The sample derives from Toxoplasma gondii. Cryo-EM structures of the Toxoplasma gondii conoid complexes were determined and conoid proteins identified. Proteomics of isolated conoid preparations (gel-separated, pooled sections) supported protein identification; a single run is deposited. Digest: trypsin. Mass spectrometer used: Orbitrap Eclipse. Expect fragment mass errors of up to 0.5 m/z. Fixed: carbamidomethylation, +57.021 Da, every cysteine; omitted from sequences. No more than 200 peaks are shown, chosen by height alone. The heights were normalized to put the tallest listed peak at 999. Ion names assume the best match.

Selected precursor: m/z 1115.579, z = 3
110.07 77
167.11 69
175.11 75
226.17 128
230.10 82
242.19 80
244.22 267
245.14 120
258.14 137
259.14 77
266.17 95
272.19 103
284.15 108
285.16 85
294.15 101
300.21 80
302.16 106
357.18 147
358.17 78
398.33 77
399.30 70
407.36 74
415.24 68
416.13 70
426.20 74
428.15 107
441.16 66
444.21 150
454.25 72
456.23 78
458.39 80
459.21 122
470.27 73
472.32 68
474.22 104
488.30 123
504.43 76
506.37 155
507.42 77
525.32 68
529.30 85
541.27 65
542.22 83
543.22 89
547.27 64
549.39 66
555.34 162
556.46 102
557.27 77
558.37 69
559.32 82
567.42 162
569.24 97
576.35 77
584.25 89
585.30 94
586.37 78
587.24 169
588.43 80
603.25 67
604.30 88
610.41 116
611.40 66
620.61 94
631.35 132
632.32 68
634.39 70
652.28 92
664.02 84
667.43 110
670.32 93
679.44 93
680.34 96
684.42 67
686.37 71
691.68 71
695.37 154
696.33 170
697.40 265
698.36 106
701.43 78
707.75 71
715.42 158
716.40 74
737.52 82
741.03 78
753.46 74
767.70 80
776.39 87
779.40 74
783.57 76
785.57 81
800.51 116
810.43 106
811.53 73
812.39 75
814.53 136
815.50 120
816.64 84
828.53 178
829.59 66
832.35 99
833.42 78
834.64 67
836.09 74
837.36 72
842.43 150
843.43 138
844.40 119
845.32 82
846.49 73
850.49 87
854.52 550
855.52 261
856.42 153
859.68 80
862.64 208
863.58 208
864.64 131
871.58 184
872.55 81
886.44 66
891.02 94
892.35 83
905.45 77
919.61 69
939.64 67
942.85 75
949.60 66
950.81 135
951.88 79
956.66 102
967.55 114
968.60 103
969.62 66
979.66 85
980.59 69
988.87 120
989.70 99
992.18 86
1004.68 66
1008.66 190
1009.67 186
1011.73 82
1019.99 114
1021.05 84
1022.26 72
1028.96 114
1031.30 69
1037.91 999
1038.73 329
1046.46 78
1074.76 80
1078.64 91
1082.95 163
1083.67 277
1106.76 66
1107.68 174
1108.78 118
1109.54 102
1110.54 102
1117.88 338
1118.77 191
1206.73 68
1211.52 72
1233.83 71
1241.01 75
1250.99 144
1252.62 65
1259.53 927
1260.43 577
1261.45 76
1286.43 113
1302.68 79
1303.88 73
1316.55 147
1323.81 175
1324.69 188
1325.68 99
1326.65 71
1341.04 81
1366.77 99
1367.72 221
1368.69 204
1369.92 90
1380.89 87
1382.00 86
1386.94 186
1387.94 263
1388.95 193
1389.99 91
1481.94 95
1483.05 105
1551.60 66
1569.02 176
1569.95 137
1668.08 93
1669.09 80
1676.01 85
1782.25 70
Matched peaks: immonium H (110.07), y_1 (175.11), b_2 (242.19), y_2 (272.19), y_4 (472.32), b_5 (529.30), y_5-H2O (567.42), b_7-H2O (697.40), b_7 (715.42), b_7 13C (716.40), a_8 (800.51), b_8-H2O (810.43), y_7 (814.53), b_8 (828.53), b_8 13C (829.59), y_8-NH3 (854.52), y_8-NH3 13C (855.52), y_8 (871.58), y_8 13C (872.55), y_17(2+) (891.02), y_9 (1008.66), y_20(2+) (1037.91), y_10 (1107.68), y_10 13C (1108.78), y_21(2+) (1117.88), y_11 (1206.73), y_24(2+) (1259.53), y_13 (1380.89), y_13 13C (1382.00), y_14 (1481.94), y_14 13C (1483.05), y_15 (1569.02), y_15 13C (1569.95), y_16 (1668.08), y_16 13C (1669.09)
Candidate: LQGDDGEIPSVCPPVLVSTSSVVHGQTLSLPR (99%)
Elemental formula: C144H238N40O49S
Share of listed intensity explained: 28%
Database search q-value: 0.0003
Source protein: NLI interacting factor family phosphatase (TGME49_202550, S8F348)
Residues the ladder does not order: L1-Q2, G3-D5, G6-E7, P9-V11, P13-V15, Q26-L28, S29-L30